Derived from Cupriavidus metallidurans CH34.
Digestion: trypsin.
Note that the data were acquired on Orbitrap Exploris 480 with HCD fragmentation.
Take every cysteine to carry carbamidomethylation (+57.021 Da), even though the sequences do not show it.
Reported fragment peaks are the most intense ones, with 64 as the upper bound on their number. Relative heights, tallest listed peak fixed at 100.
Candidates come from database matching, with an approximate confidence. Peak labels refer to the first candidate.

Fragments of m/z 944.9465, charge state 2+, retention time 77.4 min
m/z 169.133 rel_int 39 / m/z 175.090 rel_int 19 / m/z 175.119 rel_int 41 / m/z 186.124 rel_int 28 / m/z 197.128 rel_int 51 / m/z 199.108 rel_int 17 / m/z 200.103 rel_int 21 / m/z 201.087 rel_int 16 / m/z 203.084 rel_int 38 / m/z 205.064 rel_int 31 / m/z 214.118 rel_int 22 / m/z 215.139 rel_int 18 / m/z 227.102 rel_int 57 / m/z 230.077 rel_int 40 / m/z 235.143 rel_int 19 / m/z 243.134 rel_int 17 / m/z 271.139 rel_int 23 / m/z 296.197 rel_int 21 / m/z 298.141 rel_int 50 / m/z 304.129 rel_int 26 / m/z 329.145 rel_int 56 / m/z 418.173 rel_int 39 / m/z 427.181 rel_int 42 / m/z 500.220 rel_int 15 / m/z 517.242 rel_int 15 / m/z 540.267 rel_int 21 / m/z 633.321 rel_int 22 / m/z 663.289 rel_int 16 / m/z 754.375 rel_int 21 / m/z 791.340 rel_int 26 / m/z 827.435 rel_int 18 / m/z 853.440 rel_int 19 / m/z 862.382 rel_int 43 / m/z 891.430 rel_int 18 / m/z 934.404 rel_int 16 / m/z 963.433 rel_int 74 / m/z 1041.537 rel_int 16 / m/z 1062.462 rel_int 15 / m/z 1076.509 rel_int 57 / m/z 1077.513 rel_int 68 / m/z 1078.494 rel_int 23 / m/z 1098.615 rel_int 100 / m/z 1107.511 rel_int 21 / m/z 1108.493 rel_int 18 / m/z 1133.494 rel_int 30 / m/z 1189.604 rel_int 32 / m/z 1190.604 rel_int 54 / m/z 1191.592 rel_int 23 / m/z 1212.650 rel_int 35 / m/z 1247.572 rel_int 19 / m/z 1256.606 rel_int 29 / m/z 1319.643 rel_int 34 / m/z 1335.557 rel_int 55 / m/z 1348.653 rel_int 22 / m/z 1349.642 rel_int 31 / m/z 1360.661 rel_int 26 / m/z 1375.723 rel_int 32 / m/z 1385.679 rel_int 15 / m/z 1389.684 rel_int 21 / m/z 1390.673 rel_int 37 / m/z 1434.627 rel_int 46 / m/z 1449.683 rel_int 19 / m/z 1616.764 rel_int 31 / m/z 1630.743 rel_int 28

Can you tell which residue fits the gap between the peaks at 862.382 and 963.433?
Spacing 101.051 -> threonine (T), residue mass 101.048.

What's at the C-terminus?
Arginine, R.

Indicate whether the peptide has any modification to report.
None to report.

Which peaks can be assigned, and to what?
ion	m/z
a2	175.09
y1	175.12
b2	203.08
b5	500.22
y5	663.29
y6	791.34
y7	862.38
y8	963.43
y9	1076.51
y9 isotope	1077.51
y10	1189.60
y12	1389.68

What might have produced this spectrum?
AMAPEAELLTAQQACER
Match probability: 0.99
Next best: none in contention

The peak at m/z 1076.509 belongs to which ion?
mz=1076.509; ion=y9; description=the last 9 residues (LTAQQACER), charge 1+